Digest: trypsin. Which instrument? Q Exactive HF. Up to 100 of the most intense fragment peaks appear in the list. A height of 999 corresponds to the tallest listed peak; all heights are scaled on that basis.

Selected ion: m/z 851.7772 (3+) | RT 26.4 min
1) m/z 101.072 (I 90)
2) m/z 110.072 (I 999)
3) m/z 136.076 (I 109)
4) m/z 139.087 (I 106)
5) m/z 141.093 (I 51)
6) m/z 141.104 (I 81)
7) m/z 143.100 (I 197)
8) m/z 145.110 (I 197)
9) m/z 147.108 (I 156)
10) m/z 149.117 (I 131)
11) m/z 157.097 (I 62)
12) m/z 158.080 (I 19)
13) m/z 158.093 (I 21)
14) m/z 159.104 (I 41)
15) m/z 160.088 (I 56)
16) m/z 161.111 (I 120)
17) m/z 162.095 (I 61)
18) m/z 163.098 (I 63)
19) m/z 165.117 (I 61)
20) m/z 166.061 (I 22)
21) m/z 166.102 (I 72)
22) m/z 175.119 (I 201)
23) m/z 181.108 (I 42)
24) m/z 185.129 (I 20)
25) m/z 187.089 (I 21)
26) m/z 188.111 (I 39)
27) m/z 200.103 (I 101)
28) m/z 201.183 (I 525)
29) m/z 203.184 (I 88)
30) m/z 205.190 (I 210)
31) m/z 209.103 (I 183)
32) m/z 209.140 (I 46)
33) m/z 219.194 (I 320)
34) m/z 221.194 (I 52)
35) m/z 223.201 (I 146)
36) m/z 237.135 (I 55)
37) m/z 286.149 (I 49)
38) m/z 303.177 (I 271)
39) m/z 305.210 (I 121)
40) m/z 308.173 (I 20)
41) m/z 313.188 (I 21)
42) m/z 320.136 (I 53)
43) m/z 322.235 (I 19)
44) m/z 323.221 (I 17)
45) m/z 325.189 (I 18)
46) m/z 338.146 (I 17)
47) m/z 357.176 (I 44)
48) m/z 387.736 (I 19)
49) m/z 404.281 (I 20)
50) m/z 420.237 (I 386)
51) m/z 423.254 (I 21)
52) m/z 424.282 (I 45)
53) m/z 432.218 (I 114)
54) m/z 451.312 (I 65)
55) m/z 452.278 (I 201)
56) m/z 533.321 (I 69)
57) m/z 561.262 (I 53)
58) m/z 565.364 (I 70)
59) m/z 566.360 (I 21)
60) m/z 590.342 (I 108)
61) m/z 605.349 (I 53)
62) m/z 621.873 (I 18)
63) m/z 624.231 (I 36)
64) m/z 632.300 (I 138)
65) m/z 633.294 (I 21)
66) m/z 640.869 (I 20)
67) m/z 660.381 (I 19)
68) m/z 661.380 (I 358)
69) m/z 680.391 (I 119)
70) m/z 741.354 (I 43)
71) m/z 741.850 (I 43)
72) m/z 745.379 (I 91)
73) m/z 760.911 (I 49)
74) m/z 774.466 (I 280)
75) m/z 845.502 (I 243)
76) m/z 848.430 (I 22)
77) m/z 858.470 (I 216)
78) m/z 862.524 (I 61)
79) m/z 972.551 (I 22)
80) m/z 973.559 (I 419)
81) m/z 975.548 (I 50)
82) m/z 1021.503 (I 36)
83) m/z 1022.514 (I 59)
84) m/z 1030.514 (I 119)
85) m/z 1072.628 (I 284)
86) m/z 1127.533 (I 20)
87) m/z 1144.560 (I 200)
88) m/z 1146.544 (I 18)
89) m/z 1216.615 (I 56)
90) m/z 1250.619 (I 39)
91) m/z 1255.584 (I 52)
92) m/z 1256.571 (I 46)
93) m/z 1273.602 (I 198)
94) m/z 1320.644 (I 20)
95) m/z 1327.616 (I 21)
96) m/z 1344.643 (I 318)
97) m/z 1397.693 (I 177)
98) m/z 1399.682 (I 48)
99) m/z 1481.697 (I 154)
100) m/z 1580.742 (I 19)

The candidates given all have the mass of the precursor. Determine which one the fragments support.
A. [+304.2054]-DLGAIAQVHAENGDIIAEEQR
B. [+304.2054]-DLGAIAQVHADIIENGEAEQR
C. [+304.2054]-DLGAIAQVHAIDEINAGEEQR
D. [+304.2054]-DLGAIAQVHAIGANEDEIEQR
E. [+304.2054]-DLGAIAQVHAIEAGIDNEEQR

A: [+304.2054]-DLGAIAQVHAENGDIIAEEQR. b and y ions with a match: 24 for A, 19 for B, 19 for C, 18 for D and 19 for E.

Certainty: 99%
Assignments: {"y1": 175.119, "y2": 303.177, "y3": 432.218, "y4": 561.262, "y5": 632.300, "y6": 745.379, "y7": 858.470, "y9": 1030.514, "y10": 1144.560, "y11": 1273.602, "y12": 1344.643, "y13": 1481.697, "y13^2": 741.354, "b1": 420.237, "b2": 533.321, "b3": 590.342, "b4": 661.380, "b5": 774.466, "b6": 845.502, "b7": 973.559, "b8": 1072.628, "b9^2": 605.349, "b10^2": 640.869, "b14^2": 848.430, "y1-NH3": 158.093, "y2-NH3": 286.149, "y10-NH3": 1127.533, "y11-H2O": 1255.584, "y11-NH3": 1256.571, "y12-NH3": 1327.616, "HA-CO internal": 181.108, "AI internal": 185.129, "AQ internal": 200.103, "HA internal": 209.103, "VH-CO internal": 209.140, "VH internal": 237.135, "VHA internal": 308.173, "IAQ internal": 313.188, "HAE-H2O internal": 320.136, "HAE internal": 338.146, "Imm-Q": 101.072, "Imm-H": 110.072, "intact tag": 305.210, "y13^2 isotope": 741.850}